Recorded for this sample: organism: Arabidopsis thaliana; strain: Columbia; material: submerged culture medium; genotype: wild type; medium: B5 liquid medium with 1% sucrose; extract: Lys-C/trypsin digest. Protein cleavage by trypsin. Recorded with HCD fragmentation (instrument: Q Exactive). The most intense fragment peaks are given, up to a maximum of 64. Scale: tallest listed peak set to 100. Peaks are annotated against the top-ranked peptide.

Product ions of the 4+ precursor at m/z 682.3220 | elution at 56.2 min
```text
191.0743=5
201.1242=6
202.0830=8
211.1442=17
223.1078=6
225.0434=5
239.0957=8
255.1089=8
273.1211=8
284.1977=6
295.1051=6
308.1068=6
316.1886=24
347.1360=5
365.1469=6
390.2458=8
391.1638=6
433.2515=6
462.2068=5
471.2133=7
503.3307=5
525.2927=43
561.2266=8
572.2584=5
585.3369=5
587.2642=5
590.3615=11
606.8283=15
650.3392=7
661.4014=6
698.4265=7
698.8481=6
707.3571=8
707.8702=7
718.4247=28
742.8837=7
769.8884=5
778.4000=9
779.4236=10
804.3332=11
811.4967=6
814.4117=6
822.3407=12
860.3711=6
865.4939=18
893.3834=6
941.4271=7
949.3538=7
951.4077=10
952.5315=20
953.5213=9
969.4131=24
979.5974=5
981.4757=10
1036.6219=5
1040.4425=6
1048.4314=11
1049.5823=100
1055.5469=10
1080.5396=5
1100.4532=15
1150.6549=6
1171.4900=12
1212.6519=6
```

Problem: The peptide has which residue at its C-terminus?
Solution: R, that is, arginine.

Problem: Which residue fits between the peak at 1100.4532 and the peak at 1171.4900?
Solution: gap=71.0368; residue=alanine (A); residue mass=71.0371

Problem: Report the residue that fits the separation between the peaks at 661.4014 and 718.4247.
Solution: The observed gap, 57.0233, agrees with the residue mass of glycine (G), 57.0215.

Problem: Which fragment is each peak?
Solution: 390.2458 [y3] | 503.3307 [y4] | 590.3615 [y5] | 661.4014 [y6] | 718.4247 [y7] | 865.4939 [y8] | 433.2515 [y8 2+] | 952.5315 [y9] | 1049.5823 [y10] | 525.2927 [y10 2+] | 1212.6519 [y11] | 606.8283 [y11 2+] | 650.3392 [y12 2+] | 707.3571 [y13 2+] | 742.8837 [y14 2+] | 778.4000 [y15 2+] | 822.3407 [b7] | 969.4131 [b8] | 1100.4532 [b9] | 1171.4900 [b10] | 698.8481 [y13-NH3 2+] | 769.8884 [y15-NH3 2+] | 804.3332 [b7-H2O] | 951.4077 [b8-H2O] | 201.1242 [int. SI] | 202.0830 [int. NS] | 255.1089 [int. ANS-H2O] | 273.1211 [int. ANS] | 347.1360 [int. NSY-H2O] | 365.1469 [int. NSY]

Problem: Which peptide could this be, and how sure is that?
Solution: GFYTHDTFMAAANSYPSFGASISKR
Posterior probability: 0.99
Lower-ranked matches: none